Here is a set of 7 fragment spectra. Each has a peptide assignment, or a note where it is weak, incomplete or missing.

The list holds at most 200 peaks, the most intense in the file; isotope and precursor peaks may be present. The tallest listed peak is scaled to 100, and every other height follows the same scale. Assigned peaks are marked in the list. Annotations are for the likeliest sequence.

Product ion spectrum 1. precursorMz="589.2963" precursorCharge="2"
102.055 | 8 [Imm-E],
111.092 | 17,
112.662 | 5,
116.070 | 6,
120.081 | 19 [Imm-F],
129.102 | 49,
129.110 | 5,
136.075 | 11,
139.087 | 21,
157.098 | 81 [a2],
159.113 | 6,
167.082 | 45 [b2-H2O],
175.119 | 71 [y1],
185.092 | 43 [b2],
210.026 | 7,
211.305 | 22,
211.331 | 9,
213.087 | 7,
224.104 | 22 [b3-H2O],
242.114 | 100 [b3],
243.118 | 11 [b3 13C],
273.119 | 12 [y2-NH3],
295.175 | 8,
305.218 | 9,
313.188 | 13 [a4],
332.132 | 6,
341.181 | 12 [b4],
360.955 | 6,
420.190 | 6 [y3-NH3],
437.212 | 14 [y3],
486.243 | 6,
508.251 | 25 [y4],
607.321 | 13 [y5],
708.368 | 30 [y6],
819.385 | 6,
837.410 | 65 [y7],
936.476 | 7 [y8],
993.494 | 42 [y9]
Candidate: [Acetyl]-AAGVETVAFDR - 85%
Intensity explained: 76% | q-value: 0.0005 | Order not fixed by the main ion series: A1-A2, F9-D10

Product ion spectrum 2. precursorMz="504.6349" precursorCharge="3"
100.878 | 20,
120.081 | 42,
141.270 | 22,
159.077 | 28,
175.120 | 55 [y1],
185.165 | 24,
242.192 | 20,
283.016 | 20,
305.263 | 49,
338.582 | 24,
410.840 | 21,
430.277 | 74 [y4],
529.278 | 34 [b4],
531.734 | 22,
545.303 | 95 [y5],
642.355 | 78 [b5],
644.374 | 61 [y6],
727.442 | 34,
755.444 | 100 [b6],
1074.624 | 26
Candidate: [Carbamidomethyl]-SREVLLLVDALAR - 45% or SRE[Carbamidomethyl]VLLLVDALAR - 15%

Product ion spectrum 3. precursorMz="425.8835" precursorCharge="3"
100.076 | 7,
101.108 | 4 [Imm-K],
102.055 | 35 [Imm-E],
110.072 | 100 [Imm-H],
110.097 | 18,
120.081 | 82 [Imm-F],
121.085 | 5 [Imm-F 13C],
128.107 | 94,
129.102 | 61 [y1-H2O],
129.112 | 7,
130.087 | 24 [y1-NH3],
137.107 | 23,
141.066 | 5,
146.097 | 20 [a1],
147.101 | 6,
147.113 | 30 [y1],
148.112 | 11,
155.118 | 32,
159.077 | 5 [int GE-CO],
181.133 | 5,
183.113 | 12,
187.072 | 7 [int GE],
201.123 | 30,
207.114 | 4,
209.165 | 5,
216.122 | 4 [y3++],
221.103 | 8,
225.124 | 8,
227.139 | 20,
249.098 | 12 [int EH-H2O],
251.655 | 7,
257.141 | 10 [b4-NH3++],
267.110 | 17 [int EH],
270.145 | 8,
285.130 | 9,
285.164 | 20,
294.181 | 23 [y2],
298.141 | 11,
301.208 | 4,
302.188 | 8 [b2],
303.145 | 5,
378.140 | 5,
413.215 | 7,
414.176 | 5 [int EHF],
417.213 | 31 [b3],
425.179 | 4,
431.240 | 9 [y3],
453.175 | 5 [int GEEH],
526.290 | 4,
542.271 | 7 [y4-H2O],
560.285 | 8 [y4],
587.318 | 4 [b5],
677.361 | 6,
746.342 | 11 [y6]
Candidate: [Delta:H(2)C(2)]-FKDLGEEHFK - 85%
Intensity explained: 58% | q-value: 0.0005 | Order not fixed by the main ion series: F1-K2

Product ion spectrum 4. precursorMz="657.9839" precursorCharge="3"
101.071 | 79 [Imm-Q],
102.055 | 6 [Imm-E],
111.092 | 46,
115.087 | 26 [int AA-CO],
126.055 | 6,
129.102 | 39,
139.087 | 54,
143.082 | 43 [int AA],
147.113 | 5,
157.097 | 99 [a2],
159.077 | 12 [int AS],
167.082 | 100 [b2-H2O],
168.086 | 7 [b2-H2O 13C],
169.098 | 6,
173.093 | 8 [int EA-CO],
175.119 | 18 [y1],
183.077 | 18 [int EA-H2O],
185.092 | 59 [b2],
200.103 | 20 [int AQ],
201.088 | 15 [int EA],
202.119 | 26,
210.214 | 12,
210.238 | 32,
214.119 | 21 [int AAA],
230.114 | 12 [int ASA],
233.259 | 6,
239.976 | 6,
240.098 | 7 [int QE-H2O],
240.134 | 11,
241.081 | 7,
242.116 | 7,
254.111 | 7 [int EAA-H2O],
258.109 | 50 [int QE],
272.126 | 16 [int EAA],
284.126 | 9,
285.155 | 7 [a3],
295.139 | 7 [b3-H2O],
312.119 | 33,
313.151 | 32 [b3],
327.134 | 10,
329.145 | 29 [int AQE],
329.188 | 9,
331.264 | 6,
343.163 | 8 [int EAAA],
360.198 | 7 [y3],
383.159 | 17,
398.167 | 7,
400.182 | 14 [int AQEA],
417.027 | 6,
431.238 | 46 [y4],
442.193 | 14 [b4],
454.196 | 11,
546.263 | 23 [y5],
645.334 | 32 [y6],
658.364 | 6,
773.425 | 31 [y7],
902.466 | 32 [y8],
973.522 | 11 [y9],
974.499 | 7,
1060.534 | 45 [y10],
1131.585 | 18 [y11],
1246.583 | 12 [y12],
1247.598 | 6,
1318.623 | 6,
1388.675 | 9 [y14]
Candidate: [Acetyl]-AAQEAAAADASAEKVDAANR - 85%
Intensity explained: 72% | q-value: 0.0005 | Order not fixed by the main ion series: A1-A2, A18-N19

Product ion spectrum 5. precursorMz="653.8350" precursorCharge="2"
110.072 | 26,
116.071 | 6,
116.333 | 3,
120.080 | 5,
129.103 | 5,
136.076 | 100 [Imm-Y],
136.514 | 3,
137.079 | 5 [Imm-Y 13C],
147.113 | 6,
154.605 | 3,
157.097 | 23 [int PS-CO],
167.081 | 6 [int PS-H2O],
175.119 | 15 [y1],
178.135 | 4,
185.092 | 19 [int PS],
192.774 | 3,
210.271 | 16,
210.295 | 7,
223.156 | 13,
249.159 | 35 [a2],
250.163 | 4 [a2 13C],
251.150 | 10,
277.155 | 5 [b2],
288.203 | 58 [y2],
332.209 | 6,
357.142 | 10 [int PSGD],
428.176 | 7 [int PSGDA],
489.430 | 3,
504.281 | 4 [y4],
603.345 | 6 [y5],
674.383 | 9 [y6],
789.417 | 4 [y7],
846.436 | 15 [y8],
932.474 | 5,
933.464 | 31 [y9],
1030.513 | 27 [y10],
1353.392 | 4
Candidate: YLPSGDAVTN[Deamidated]IR - 99%
Intensity explained: 75% | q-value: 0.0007 | Order not fixed by the main ion series: Y1-L2, T9-N10

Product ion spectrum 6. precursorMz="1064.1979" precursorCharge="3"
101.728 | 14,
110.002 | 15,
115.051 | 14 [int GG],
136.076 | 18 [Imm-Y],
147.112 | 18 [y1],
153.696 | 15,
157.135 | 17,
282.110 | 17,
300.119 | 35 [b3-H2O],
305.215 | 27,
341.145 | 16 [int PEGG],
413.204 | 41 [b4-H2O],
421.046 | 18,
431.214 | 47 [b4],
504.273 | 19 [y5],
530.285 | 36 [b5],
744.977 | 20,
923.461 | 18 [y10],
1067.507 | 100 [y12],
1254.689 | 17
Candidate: DTTLVITGN[Deamidated]GDVLDPEGGIAAIGSGGAYAQSAAK - 55%

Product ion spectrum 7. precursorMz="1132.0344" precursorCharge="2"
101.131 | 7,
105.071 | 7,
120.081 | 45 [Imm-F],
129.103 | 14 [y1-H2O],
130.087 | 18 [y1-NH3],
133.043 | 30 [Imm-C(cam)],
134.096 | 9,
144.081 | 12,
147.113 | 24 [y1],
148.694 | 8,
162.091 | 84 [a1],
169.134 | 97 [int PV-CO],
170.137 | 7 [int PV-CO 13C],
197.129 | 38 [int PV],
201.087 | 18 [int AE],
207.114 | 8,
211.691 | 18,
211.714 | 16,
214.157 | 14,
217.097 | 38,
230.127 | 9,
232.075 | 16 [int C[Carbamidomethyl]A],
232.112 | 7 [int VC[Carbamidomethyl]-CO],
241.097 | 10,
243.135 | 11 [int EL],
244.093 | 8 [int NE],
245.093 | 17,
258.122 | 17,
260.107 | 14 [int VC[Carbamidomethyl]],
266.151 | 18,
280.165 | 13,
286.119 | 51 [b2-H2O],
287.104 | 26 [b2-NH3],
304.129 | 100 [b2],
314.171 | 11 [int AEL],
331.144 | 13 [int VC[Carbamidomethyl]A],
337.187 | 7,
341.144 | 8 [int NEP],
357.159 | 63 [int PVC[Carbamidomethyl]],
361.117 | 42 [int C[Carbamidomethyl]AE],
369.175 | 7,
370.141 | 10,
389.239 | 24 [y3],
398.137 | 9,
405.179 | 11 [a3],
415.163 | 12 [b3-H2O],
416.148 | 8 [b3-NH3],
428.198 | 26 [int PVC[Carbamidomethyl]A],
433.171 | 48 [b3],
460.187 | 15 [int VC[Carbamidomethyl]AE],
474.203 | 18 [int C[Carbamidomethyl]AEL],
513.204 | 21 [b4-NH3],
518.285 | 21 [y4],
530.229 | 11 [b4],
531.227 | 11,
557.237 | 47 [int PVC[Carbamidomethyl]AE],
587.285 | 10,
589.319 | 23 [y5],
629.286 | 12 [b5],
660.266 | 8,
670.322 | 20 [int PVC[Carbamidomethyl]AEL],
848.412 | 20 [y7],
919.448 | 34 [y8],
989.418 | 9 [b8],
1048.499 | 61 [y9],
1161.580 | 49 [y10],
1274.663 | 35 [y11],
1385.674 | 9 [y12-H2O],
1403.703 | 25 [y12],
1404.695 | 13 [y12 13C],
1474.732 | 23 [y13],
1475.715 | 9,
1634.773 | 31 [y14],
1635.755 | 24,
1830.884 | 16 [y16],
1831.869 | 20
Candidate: [Acetyl]-FNEPVC[Carbamidomethyl]AELLEAC[Carbamidomethyl]VAELEK - 55%

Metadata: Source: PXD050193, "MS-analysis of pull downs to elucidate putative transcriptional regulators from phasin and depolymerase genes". Sample: Cupriavidus necator H16. Peptides were produced with trypsin as the protease. Acquired on Q Exactive HF. Fragment peaks have been charge-reduced to 1+ wherever their charge could be determined.